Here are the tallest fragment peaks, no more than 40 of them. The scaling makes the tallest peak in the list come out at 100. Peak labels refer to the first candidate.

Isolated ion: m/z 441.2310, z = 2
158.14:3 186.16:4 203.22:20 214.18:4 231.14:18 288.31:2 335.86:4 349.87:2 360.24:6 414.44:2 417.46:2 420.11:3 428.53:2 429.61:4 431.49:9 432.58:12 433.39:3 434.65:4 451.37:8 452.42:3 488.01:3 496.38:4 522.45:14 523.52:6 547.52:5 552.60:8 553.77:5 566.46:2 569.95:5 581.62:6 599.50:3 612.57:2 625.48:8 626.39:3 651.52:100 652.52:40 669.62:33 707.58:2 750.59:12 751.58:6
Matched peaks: 288.31 y2, 451.37 y3, 522.45 y4, 651.52 y5, 750.59 y6, 231.14 b2, 360.24 b3, 431.49 b4, 158.14 y1-NH3, 203.22 a2, 432.58 p-H2O++, 452.42 y3 13C, 523.52 y4 13C, 652.52 y5 13C, 751.58 y6 13C
Best hit: MVEAYLR
Conf.: 0.99
Mods: none
Calculated mass: 880.4477 Da
Intensity explained: 68%
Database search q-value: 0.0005
Measured neutral mass: 880.447 Da

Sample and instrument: Biological source: Selaginella moellendorffii. Conditions of this sample: run type: fraction series; material: green tissue; extract: native protein extract, size exclusion chromatography; fraction: SEC fraction 23. The digest was prepared with trypsin. The spectra were recorded on Orbitrap Fusion Lumos. Fragment tolerance: 0.5 m/z.